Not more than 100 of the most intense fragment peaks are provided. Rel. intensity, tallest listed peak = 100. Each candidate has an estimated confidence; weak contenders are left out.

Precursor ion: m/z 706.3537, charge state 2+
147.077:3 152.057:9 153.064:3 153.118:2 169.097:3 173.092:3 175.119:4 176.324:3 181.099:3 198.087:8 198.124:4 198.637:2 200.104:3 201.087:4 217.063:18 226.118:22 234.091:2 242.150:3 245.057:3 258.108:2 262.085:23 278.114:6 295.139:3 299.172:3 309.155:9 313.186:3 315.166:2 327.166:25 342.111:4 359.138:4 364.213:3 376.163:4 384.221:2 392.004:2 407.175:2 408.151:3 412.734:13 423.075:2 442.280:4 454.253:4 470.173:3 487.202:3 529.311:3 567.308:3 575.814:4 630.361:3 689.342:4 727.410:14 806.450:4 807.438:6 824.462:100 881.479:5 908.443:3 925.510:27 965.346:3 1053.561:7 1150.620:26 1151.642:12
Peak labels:
ion	m/z
y1+	175.12
y4+	442.28
y5+	529.31
y6+	630.36
y7+	727.41
y8+	824.46
y8++	412.73
y9+	925.51
y10+	1053.56
y11+	1150.62
y11++	575.81
b2+	262.09
b3+	359.14
b4+	487.20
y8-H2O+	806.45
y8-NH3+	807.44
y9-H2O++	454.25
b2-CH4SO+	198.09
b2-NH3+	245.06
b3-CH4SO+	295.14
b3-NH3+	342.11
b4-NH3+	470.17
a2+	234.09
int. PQ-CO	198.12
int. PQ	226.12
int. PQT-H2O	309.16
int. PQT	327.17
Call: M[+15.9949]NPQTPPTSPVAR
Probability: 99%
Modifications: oxidation on M1
Molecular formula: C59H98N18O20S
Monoisotopic mass: 1410.6925 Da
Precursor mass error: +0.2 ppm
Share of listed intensity explained: 73%
Backbone bonds with an ion: 9 of 12
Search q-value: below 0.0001
Species: Cupriavidus metallidurans
Measured neutral mass: 1410.693 Da

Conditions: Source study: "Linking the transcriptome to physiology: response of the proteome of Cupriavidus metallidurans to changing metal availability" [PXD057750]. The origin of the sample is Cupriavidus metallidurans CH34. Sample details: medium: Tris-buffered mineral salt medium with sodium gluconate. For digestion, trypsin was used. Measured on Orbitrap Exploris 480 (HCD).